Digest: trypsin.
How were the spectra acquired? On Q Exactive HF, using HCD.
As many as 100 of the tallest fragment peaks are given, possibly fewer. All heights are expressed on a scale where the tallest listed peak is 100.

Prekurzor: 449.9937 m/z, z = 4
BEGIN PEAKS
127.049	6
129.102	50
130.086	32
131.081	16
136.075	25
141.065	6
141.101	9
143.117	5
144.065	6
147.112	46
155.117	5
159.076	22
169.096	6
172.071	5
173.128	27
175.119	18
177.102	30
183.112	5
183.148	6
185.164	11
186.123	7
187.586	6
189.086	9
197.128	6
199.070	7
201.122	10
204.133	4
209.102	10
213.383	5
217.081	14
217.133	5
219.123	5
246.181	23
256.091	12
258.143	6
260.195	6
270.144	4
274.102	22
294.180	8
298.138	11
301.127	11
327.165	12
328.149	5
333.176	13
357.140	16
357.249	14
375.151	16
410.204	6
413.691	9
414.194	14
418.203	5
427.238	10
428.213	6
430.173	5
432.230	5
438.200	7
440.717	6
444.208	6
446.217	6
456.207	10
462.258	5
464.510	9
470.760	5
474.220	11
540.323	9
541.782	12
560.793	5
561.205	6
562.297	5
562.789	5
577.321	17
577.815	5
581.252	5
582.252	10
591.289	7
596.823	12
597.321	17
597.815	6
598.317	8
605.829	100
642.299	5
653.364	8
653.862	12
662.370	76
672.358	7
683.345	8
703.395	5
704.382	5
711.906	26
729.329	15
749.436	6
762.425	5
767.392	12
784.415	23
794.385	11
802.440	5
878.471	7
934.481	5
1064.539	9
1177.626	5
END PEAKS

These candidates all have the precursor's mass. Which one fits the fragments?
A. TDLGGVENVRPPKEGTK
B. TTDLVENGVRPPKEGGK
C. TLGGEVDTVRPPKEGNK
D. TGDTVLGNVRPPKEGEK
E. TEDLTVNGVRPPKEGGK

D
The counts of b and y ions that match are 3 for A, 4 for B, 3 for C, 13 for D and 4 for E.

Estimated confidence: near certain
Labelled peaks:
y1-18 129.102
y1-17 130.086
a2 131.081
b2-18 141.065
y1 147.112
b2 159.076
GN internal 172.071
TV-28 internal 173.128
TV-18 internal 183.112
DT-28 internal 189.086
DT-18 internal 199.070
TV internal 201.122
DT internal 217.081
b3-18 256.091
y2-18 258.143
b3 274.102
y3 333.176
b4-18 357.140
b4 375.151
GNVR internal 427.238
y4-18 444.208
b5-18 456.207
y8(2+) 470.760
b5 474.220
y10(2+) 577.321
y11-18(2+) 596.823
y11-17(2+) 597.321
y11(2+) 605.829
y12-18(2+) 653.364
y12-17(2+) 653.862
y12(2+) 662.370
y13-17(2+) 703.395
y13(2+) 711.906
y14(2+) 762.425
y7-17 767.392
y7 784.415